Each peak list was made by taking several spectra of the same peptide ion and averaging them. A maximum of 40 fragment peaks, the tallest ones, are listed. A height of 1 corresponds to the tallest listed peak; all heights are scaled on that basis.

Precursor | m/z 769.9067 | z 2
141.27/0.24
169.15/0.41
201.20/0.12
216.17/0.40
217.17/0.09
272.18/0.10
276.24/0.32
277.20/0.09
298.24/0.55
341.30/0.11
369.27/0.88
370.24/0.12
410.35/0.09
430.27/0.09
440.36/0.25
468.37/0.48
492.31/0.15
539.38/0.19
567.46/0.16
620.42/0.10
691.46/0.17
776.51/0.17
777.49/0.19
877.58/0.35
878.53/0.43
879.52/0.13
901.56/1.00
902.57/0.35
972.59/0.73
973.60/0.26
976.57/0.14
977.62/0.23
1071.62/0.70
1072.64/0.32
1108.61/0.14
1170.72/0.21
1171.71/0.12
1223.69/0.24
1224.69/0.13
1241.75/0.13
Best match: PAEAVVAPLAQSEEK
Probability: 99%
PTMs: none; Calculated monoisotopic mass: 1537.7988 Da; Cleavages seen: 10 of 14; Order not shown by the fragments: P1-A2, P8-L9, S12-E13, E14-K15
Matched peaks:
m/z 141.27: a2
m/z 169.15: b2
m/z 276.24: y2
m/z 298.24: b3
m/z 341.30: a4
m/z 369.27: b4
m/z 370.24: b4 iso1
m/z 440.36: a5
m/z 468.37: b5
m/z 492.31: y4
m/z 539.38: a6
m/z 567.46: b6
m/z 620.42: y5
m/z 691.46: y6
m/z 901.56: y8
m/z 902.57: y8 iso1
m/z 972.59: y9
m/z 973.60: y9 iso1
m/z 1071.62: y10
m/z 1072.64: y10 iso1
m/z 1170.72: y11
m/z 1171.71: y11 iso1
m/z 1223.69: y12-H2O
m/z 1241.75: y12

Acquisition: Sampled organism(s): Zea mays. The data were collected using HCD fragmentation. Low-resolution MS/MS; allow 0.5 m/z on fragment masses.